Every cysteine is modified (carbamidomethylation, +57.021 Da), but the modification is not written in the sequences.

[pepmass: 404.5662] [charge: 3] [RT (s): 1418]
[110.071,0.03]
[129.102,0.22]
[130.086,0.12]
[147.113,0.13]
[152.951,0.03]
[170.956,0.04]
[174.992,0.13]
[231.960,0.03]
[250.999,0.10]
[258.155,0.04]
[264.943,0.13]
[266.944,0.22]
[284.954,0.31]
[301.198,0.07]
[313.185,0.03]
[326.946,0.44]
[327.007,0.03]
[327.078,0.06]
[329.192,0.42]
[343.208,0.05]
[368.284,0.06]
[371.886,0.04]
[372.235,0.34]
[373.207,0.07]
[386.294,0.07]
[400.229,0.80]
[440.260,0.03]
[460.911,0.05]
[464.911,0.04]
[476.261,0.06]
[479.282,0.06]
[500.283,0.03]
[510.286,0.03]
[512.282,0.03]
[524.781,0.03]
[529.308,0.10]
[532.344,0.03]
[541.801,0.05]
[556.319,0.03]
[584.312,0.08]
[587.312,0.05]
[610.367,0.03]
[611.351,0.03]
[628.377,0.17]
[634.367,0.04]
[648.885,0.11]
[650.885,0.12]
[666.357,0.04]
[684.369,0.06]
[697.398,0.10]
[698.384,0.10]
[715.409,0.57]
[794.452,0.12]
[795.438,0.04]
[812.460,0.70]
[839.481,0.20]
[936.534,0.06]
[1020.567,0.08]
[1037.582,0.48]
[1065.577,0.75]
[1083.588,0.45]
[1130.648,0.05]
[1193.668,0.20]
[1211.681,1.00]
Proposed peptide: RTAAPSVRPEK
Certainty: 99%
Modified residues: none | Theoretical neutral mass: 1210.6782 Da | Mass error: -1.2 ppm | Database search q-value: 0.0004 | Protein: Ribosome biogenesis protein BOP1 (BOP1, Q14137) | Organism: Homo sapiens
Explained peaks:
* 1211.681 = precursor
* 400.229 = b4
* 1065.577 = b10
* 812.460 = y7
* 715.409 = y6
* 1037.582 = a10
* 329.192 = b3
* 372.235 = a4
* 129.102 = y1-H2O
* 839.481 = b8
* 628.377 = y5
* 147.113 = y1
* 130.086 = y1-NH3
* 794.452 = y7-H2O
* 529.308 = y4
* 698.384 = y6-NH3
* 697.398 = y6-H2O
* 584.312 = b6
* 301.198 = a3
* 373.207 = y3
* 936.534 = b9
* 343.208 = int(SVR)
* 795.438 = y7-NH3
* 258.155 = b2
* 666.357 = b7-NH3
* 524.781 = b10-NH3(2+)
* 440.260 = int(PSVR)
* 512.282 = y4-NH3
* 610.367 = y5-H2O
* 611.351 = y5-NH3
* 556.319 = a6

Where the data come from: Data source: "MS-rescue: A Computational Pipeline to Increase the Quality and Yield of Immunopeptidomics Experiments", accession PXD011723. Source organism: Homo sapiens. Conditions of this sample: strain: Jurkat; material: cells; health: T-cell acute lymphoblastic leukemia; treatment: lysis with Triton X-100; dose: 0.113% (w/v); detergent concentration: high relative to critical micelle concentration; extract: HLA class I immunoprecipitation (W6/32); fraction: pooled odd fractions. No digest: the peptides were measured without adding a protease. Spectra from Orbitrap Fusion Lumos.